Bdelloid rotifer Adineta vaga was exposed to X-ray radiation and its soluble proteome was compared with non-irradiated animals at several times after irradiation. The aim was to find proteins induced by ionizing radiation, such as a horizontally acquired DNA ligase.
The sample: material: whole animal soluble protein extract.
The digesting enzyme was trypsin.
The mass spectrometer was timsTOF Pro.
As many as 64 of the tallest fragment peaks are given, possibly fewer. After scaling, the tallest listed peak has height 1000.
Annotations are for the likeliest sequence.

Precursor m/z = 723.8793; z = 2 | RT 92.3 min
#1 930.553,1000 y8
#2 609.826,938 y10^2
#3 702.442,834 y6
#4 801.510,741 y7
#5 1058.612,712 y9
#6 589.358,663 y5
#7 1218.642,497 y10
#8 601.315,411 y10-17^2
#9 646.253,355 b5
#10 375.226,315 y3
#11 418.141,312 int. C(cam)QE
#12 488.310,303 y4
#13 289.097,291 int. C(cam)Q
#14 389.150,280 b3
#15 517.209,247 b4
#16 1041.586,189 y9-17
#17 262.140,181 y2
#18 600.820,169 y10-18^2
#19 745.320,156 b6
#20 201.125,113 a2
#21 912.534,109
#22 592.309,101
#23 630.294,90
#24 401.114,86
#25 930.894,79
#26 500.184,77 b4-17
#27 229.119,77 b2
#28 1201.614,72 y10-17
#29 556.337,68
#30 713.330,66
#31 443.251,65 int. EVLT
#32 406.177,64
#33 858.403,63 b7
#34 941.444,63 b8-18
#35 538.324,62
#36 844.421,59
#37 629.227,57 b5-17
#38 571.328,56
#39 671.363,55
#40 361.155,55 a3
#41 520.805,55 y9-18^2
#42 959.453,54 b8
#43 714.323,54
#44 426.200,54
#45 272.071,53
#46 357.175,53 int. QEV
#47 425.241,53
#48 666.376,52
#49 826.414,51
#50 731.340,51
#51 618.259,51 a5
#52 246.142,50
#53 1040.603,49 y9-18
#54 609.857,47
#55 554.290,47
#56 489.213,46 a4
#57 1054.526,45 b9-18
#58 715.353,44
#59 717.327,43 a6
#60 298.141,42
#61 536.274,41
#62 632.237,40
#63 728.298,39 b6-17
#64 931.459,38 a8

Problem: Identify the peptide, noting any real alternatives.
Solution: DIC(cam)QEVLTLLDK [99%]

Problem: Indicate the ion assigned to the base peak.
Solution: m/z: 930.553 | Ion: y8 | Description: the last 8 residues (EVLTLLDK), charge 1+

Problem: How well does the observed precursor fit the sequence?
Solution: Calculation gives m/z 723.8791, hence an error of +0.3 ppm.